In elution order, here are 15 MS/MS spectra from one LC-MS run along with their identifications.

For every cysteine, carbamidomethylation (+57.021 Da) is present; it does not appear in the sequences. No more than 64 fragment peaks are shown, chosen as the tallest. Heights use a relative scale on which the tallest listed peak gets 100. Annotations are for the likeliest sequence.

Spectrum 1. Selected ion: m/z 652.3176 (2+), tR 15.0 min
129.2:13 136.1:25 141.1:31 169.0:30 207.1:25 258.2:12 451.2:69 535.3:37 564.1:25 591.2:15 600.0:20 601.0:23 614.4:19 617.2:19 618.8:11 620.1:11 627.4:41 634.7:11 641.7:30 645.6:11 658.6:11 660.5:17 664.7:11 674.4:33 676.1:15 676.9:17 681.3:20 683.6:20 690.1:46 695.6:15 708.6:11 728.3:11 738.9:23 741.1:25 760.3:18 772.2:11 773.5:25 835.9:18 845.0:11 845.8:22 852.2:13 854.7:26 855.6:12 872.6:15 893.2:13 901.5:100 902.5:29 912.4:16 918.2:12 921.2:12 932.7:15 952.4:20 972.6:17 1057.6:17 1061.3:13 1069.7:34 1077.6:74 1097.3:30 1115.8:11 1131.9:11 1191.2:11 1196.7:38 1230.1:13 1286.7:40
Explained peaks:
591.2	y(5)
690.1	y(6) +V
901.5	y(8) +PN
451.2	y(8)(2+)
972.6	y(9) +A
1069.7	y(10) +P
535.3	y(10)(2+)
614.4	b(6)
129.2	y(1)-18
258.2	y(2)-17
207.1	a(2)
902.5	y(8) 13C
First choice: YAPAPNVNSDQK
Chance of being right: 90%
Calculated mass: 1302.6204 Da
From protein: Large ribosomal subunit assembly factor BipA (bipA, P57508)
Protein positions: 193-204

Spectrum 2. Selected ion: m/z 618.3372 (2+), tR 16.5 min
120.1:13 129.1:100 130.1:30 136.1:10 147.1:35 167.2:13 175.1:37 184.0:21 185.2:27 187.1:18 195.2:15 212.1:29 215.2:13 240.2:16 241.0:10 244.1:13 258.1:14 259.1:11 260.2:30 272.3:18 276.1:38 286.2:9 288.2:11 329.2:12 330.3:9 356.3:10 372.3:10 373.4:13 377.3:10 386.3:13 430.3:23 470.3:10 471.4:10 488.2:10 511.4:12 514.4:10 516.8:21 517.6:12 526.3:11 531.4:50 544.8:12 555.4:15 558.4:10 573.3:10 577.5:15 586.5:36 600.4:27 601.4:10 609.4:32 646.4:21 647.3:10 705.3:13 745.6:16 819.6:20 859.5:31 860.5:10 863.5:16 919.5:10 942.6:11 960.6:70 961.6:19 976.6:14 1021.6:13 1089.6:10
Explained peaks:
147.1	y(1) +K
260.2	y(2) +I
430.3	y(4) +GL
531.4	y(5) +T
646.4	y(6) +D
859.5	y(8) +NV
960.6	y(9) +T
276.1	b(2) +M[+15.9949]K
377.3	b(3) +T
705.3	b(6) +NVD
863.5	b(8) +TG
976.6	b(9) +L
1089.6	b(10) +I
129.1	y(1)-18
356.3	y(3)-17
514.4	y(5)-17
258.1	b(2)-18
573.3	b(5)-17
120.1	a(1)
373.4	y(3) or y(7)(2+)
609.4	prec-18(2+)
647.3	y(6) 13C
860.5	y(8) 13C
961.6	y(9) 13C
First choice: M[+15.9949]KTNVDTGLIK
Chance of being right: 99%
Calculated mass: 1234.6591 Da
From protein: Elongation factor Ts (tsf, P57326)
Protein positions: 1-11

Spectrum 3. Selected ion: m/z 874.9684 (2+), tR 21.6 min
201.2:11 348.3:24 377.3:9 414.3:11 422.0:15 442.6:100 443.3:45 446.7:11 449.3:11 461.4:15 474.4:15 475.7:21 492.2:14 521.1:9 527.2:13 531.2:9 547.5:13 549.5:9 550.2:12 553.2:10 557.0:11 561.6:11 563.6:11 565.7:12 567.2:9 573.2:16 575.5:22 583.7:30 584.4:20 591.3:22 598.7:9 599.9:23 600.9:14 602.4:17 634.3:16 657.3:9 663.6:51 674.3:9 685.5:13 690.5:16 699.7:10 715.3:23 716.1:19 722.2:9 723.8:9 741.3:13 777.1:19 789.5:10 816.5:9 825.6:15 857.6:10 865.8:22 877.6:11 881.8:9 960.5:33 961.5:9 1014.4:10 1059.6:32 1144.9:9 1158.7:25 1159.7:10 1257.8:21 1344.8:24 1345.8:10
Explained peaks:
602.4	y(5)
715.3	y(6) +L
816.5	y(7) +T
960.5	y(9) +SG
1059.6	y(10) +V
1158.7	y(11) +V
1257.8	y(12) +V
1344.8	y(13) +S
777.1	y(15)(2+) +AH
825.6	y(16)(2+) +P
492.2	b(5)
591.3	b(6) +V
690.5	b(7) +V
789.5	b(8) +V
584.4	y(5)-18
474.4	b(5)-18
377.3	a(4)
961.5	y(9) 13C
1159.7	y(11) 13C
1345.8	y(13) 13C
First choice: VPAHSVVVSGTLPSENR
Chance of being right: 99%
Calculated mass: 1747.9217 Da
From protein: 2,3,4,5-tetrahydropyridine-2,6-dicarboxylate N-succinyltransferase (dapD, P57323)
Protein positions: 227-243

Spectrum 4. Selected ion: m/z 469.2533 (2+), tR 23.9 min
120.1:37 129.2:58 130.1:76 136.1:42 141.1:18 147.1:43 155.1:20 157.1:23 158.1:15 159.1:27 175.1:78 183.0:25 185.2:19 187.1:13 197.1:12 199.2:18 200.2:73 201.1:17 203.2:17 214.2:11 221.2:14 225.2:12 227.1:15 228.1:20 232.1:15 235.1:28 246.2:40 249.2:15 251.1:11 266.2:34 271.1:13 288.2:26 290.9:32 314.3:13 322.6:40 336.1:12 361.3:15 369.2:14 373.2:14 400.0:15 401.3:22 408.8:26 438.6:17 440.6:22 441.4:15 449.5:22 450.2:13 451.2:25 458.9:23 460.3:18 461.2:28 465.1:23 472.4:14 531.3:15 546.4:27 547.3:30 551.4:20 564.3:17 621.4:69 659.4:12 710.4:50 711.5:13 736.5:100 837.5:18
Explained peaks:
147.1	y(1) +K
246.2	y(2) +V
361.3	y(3) +D
547.3	y(5) +SV
710.4	y(6) +Y
228.1	b(2) +NL
129.2	y(1)-18
373.2	b(3)-18
200.2	a(2)
136.1	imm Y
711.5	y(6) 13C
First choice: NLYSVDVK
Chance of being right: 99%
Calculated mass: 936.4916 Da
From protein: Large ribosomal subunit protein uL4 (rplD, P57590)
Protein positions: 163-170

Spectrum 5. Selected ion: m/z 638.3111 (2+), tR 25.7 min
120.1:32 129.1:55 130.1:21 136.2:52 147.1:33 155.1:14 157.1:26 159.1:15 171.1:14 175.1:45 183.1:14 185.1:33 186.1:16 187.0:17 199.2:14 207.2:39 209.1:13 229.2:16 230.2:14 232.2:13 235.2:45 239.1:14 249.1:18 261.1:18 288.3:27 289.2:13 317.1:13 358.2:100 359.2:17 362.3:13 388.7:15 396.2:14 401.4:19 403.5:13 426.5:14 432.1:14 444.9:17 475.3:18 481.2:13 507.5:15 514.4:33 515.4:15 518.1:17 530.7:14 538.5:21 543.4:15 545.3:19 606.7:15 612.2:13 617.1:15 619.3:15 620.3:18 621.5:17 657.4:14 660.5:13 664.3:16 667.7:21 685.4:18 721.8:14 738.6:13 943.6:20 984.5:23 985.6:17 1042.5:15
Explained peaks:
175.1	y(1) +R
288.3	y(2) +I
401.4	y(3) +L
538.5	y(4) +H
514.4	y(8)(2+)
249.1	b(2) +M[+15.9949]T
157.1	y(1)-18
120.1	a(1)
159.1	imm W
First choice: M[+15.9949]TDSTWHLIR
Chance of being right: 90%
Calculated mass: 1274.6078 Da
From protein: Transcription termination/antitermination protein NusG (nusG, P57151)
Protein positions: 75-84

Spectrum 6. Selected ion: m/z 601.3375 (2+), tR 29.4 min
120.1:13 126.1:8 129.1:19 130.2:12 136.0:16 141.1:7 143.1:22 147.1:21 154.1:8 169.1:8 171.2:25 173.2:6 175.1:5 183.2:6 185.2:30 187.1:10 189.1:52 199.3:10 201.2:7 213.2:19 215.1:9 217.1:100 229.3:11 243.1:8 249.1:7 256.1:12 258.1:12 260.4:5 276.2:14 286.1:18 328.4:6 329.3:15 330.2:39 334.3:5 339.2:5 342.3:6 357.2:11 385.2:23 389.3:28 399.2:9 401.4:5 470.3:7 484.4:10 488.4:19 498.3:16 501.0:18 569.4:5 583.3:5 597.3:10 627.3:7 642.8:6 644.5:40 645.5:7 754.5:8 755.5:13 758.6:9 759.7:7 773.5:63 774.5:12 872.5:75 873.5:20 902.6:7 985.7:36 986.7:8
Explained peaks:
147.1	y(1) +K
276.2	y(2) +E
389.3	y(3) +I
488.4	y(4) +V
644.5	y(6) +GV
773.5	y(7) +E
872.5	y(8) +V
985.7	y(9) +I
217.1	b(2) +SE
330.2	b(3) +I
129.1	y(1)-18
470.3	y(4)-18
569.4	y(5)-18
627.3	y(6)-17
755.5	y(7)-18
597.3	b(6)-18
189.1	a(2)
401.4	a(4)
645.5	y(6) 13C
774.5	y(7) 13C
873.5	y(8) 13C
986.7	y(9) 13C
First choice: SEIVEGVVIEK
Chance of being right: 99%
Calculated mass: 1200.6602 Da
From protein: 2,3,4,5-tetrahydropyridine-2,6-dicarboxylate N-succinyltransferase (dapD, P57323)
Protein positions: 188-198

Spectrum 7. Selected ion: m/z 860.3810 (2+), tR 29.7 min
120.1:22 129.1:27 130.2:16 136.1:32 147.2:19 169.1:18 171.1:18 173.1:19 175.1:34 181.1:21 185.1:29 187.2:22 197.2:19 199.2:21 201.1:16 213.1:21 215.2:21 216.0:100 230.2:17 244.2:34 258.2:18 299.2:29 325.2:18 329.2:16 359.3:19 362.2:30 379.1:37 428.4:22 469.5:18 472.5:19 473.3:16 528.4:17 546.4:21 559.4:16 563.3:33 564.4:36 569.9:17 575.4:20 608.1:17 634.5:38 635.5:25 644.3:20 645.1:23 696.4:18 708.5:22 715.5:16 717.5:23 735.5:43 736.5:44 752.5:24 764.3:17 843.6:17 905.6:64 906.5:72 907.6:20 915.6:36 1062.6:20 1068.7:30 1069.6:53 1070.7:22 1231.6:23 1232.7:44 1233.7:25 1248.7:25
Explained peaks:
147.2	y(1) +K
362.2	y(4) +GAS
752.5	y(8)
915.6	y(9) +Y
1062.6	y(10) +F
1248.7	y(12) +AD
215.2	b(2) +IT
472.5	b(4) +QE
129.1	y(1)-18
1231.6	y(12)-17
197.2	b(2)-18
325.2	b(3)-18
187.2	a(2)
120.1	imm F
136.1	imm Y
First choice: ITQEADFYGSMDGASK
Chance of being right: 99%
Calculated mass: 1718.7458 Da
From protein: Flagellar biosynthesis protein FlhA (flhA, P57335)
Protein positions: 188-203

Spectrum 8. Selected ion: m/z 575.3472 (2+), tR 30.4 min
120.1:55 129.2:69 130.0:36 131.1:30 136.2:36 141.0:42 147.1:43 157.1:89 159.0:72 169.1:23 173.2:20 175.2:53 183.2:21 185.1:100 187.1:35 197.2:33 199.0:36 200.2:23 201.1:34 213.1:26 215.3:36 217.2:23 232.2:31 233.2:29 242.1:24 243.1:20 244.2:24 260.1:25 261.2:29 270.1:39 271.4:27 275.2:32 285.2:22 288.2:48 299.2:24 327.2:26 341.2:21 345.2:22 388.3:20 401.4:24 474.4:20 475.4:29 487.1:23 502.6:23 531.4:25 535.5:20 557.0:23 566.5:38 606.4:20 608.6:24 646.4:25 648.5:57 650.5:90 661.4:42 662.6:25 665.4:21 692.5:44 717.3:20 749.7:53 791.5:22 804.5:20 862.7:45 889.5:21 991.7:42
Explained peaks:
147.1	y(1) +K
275.2	y(2) +K
388.3	y(3) +L
535.5	y(4) +F
648.5	y(5) +L
749.7	y(6) +T
862.7	y(7) +I
991.7	y(8) +E
159.0	b(2) +GT
288.2	b(3) +E
401.4	b(4) +I
129.2	y(1)-18
270.1	b(3)-18
260.1	a(3)
566.5	prec-18(2+)
120.1	imm F
First choice: GTEITLFLKK
Chance of being right: 99%
Calculated mass: 1148.6805 Da
From protein: Chaperone protein HtpG (htpG, P57555)
Protein positions: 175-184

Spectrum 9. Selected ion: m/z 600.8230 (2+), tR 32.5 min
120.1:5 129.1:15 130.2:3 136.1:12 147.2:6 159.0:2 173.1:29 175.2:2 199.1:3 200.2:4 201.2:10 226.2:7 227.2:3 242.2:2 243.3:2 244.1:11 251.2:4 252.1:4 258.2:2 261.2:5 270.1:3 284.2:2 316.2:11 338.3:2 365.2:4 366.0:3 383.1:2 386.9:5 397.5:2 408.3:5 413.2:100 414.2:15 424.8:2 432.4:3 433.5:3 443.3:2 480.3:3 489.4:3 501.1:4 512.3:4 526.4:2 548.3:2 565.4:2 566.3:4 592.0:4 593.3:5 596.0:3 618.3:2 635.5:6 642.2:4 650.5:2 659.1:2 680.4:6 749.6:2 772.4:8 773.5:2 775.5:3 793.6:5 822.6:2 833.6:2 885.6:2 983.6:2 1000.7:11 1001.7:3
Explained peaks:
147.2	y(1) +K
261.2	y(2) +N
408.3	y(3) +F
635.5	y(5) +NI
772.4	y(6) +H
885.6	y(7) +I
1000.7	y(8) +D
201.2	b(2) +SI
316.2	b(3) +D
566.3	b(5) +IH
680.4	b(6) +N
793.6	b(7) +I
129.1	y(1)-18
243.3	y(2)-18
244.1	y(2)-17
983.6	y(8)-17
548.3	b(5)-18
775.5	b(7)-18
173.1	a(2)
120.1	imm F
773.5	y(6) 13C
1001.7	y(8) 13C
First choice: SIDIHNIFNK
Chance of being right: 99%
Calculated mass: 1199.6299 Da
From protein: N-acetyl-gamma-glutamyl-phosphate reductase (argC, P57156)
Protein positions: 253-262

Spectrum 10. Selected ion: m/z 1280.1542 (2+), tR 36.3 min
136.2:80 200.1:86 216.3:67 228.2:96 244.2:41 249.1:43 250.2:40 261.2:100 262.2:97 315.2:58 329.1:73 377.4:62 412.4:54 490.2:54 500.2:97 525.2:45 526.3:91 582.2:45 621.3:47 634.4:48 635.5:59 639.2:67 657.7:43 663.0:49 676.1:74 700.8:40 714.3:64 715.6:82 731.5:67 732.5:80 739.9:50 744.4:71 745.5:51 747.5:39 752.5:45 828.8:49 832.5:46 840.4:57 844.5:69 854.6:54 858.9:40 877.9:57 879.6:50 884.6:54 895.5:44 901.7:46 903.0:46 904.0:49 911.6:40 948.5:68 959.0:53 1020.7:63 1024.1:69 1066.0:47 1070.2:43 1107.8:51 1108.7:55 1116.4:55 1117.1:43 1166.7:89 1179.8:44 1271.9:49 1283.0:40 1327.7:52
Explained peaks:
261.2	y(2) +NK
634.4	y(5) +PYI
1024.1	y(18)(2+)
1166.7	y(21)(2+) +TPS
228.2	b(2) +NL
329.1	b(3) +T
744.4	y(6)-18
200.1	a(2)
136.2	imm Y
First choice: NLTPSLNILSDNNASKDQPYINK
Chance of being right: 90%
Calculated mass: 2558.2976 Da
From protein: Porin-like protein BU359 (BU359, P57440)
Protein positions: 264-286

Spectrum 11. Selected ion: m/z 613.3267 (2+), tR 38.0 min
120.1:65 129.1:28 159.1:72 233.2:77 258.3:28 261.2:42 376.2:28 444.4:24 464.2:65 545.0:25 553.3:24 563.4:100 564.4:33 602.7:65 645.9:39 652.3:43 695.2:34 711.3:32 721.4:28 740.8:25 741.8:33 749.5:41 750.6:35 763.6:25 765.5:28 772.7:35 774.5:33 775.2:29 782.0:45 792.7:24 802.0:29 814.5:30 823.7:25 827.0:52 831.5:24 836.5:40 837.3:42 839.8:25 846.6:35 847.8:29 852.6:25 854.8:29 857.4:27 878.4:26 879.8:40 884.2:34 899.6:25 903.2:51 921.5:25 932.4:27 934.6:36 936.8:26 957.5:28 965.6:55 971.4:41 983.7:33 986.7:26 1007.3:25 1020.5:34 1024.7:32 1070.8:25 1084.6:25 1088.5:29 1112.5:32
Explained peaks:
553.3	y(4)
652.3	y(5) +V
765.5	y(6) +L
836.5	y(7) +A
965.6	y(8) +E
1112.5	y(9) +F
261.2	b(2) +LF
129.1	y(1)-18
258.3	y(2)-17
233.2	a(2)
120.1	imm F
First choice: LFEALVDYQK
Chance of being right: 90%
Calculated mass: 1224.6390 Da
From protein: Acetylglutamate kinase (argB, P57157)
Protein positions: 22-31

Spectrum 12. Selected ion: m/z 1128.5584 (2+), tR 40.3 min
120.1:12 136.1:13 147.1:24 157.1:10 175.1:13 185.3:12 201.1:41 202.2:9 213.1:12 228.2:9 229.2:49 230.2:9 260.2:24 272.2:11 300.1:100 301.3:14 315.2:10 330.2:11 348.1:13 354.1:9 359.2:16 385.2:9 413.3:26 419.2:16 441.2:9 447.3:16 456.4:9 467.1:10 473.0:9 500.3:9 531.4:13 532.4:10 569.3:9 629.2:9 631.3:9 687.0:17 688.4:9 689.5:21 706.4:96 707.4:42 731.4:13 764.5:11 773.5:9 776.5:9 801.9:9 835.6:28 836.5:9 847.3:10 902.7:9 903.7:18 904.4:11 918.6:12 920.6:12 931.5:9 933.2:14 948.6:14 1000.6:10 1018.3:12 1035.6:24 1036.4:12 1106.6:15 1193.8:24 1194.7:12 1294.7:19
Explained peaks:
147.1	y(1) +K
260.2	y(2) +L
359.2	y(3) +V
706.4	y(6) +PSY
948.6	y(8) +LE
1035.6	y(9) +S
1106.6	y(10) +A
1294.7	y(12) +TS
229.2	b(2) +DL
300.1	b(3) +A
413.3	b(4) +I
500.3	b(5) +S
731.4	b(8) +SGS
688.4	y(6)-18
569.3	b(6)-18
201.1	a(2)
272.2	a(3)
385.2	a(4)
835.6	y(7) or y(16)(2+)
136.1	imm Y
707.4	y(6) 13C
1036.4	y(9) 13C
First choice: DLAISSGSACTSASLEPSYVLK
Chance of being right: 99%
Calculated mass: 2255.0991 Da
From protein: Cysteine desulfurase IscS (iscS, P57657)
Protein positions: 319-340

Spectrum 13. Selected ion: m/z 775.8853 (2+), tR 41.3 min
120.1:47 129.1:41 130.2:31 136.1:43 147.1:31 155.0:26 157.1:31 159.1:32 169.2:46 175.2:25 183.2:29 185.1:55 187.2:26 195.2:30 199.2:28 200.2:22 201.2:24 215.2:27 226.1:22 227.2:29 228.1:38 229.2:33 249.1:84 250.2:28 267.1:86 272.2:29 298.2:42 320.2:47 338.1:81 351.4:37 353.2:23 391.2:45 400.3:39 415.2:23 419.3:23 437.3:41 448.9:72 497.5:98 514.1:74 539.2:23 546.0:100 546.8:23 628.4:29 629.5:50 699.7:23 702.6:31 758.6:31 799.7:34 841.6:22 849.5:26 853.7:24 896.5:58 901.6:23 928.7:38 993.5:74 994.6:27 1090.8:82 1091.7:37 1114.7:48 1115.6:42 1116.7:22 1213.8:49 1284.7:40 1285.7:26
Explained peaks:
147.1	y(1) +K
351.4	y(3) +GF
514.1	y(4) +Y
629.5	y(5) +D
841.6	y(7) +LV
928.7	y(8) +S
1114.7	y(9) +W
1213.8	y(10) +V
1284.7	y(11) +A
267.1	b(2) +EH
338.1	b(3) +A
437.3	b(4) +V
129.1	y(1)-18
249.1	b(2)-18
320.2	b(3)-18
419.3	b(4)-18
120.1	imm F
136.1	imm Y
159.1	imm W
1115.6	y(9) 13C
1285.7	y(11) 13C
First choice: EHAVWSLVDYGFK
Chance of being right: 99%
Calculated mass: 1549.7565 Da
From protein: 3-isopropylmalate dehydratase small subunit (leuD, P56935)
Protein positions: 86-98

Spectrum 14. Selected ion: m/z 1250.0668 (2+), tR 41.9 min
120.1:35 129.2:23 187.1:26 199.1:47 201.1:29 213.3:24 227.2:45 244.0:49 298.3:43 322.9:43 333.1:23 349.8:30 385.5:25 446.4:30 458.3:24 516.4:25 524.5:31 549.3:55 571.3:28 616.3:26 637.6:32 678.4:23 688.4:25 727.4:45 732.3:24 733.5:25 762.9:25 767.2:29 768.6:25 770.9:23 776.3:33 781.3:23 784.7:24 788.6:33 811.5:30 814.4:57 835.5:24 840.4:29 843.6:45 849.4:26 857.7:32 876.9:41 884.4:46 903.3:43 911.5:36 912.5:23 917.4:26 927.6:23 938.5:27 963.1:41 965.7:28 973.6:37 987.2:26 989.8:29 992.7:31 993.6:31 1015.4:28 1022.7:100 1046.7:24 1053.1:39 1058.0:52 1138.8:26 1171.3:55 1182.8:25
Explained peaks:
333.1	y(3) +GEK
727.4	y(6) +SFC
840.4	y(7) +L
911.5	y(8) +A
1138.8	y(10) +VQ
1022.7	y(19)(2+)
1058.0	y(20)(2+) +A
1171.3	y(22)(2+) +PE
385.5	b(4)
129.2	y(1)-18
120.1	imm F
912.5	y(8) 13C
First choice: GTPEAPSCGFSAQAVQALSFCGEK
Chance of being right: 90%
Calculated mass: 2498.1206 Da
From protein: Glutaredoxin 4 (grxD, P57284)
Protein positions: 22-45

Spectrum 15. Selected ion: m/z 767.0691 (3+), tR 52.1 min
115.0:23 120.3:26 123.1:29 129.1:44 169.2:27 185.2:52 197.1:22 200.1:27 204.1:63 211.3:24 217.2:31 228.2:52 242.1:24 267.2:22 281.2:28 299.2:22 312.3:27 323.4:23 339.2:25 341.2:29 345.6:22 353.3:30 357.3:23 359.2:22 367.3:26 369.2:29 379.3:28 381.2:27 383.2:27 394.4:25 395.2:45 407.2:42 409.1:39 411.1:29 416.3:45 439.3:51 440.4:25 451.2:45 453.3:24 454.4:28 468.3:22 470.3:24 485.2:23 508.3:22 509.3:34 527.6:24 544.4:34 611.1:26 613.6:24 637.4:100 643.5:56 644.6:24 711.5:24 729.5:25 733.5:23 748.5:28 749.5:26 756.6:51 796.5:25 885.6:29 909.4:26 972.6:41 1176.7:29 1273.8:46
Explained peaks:
451.2	y(3) +EFR
796.5	y(6) +SEE
909.4	y(7) +L
1176.7	y(10) +PVA
1273.8	y(11) +P
637.4	y(11)(2+)
228.2	b(2) +NL
299.2	b(3) +A
611.1	b(12)(2+)
281.2	b(3)-18
379.3	b(4)-17
200.1	a(2)
120.3	imm F
First choice: NLAPPSFISVPPVALSEEEFR
Chance of being right: 90%
Calculated mass: 2298.1896 Da
From protein: Transaldolase (tal, P57194)
Protein positions: 261-281

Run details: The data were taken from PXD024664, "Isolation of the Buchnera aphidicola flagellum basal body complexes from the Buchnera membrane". Taxonomy: Buchnera aphidicola str. APS (Acyrthosiphon pisum). Buchnera cells isolated from pea aphids, lysed (lysozyme, EDTA, Triton, DNase), pH 10, 5000g spins, 30,000g pellet in TET buffer; SDS-PAGE bands excised; C18 nanoLC-MS/MS on Orbitrap Fusion, HCD; SEQUEST/Proteome Discoverer. The sample: strain: APS (symbiont of Acyrthosiphon pisum); material: Buchnera cells isolated from pea aphids; host: Acyrthosiphon pisum line LSR1, 4th instar. Enzymatic digestion was performed using trypsin. Analysis was carried out on Orbitrap Fusion. Expect fragment mass errors of up to 0.5 m/z.